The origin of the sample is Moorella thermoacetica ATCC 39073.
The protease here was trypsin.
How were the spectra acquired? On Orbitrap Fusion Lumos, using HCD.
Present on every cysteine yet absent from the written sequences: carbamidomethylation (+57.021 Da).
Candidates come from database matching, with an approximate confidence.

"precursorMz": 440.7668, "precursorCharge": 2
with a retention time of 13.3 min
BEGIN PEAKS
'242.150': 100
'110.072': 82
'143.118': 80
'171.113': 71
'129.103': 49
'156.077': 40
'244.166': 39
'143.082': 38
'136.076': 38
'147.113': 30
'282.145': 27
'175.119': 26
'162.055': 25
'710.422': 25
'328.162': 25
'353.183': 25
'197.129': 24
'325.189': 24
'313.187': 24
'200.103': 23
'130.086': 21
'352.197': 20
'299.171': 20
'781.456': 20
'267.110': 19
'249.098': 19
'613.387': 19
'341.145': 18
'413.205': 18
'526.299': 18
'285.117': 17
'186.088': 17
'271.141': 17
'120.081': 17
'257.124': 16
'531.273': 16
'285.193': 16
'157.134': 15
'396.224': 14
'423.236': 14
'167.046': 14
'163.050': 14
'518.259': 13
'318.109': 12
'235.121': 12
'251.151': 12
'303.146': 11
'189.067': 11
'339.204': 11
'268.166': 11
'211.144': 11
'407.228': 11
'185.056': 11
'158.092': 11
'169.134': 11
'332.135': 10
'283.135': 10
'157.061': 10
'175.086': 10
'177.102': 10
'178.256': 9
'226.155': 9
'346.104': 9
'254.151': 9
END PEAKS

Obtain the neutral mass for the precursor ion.
Mass (neutral) 879.519 Da, computed as (m/z − 1.00728) × 2.

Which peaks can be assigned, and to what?
147.113: y1 +K, 526.299: y4 +LHE, 710.422: y6 +AI, 781.456: y7 +A, 171.113: b2 +VA, 242.150: b3 +A, 129.103: y1-H2O, 130.086: y1-NH3, 143.118: a2, 110.072: imm(H)

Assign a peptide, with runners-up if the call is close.
#1 VAAILHEK	0.98

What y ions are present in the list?
y1, y4, y6 and y7.

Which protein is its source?
CBS domain containing membrane protein (Moth_1851, Q2RHD8), residues 82 to 89.

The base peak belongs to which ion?
That peak, m/z 242.150, is b3: the first 3 residues (VAA), charge 1+.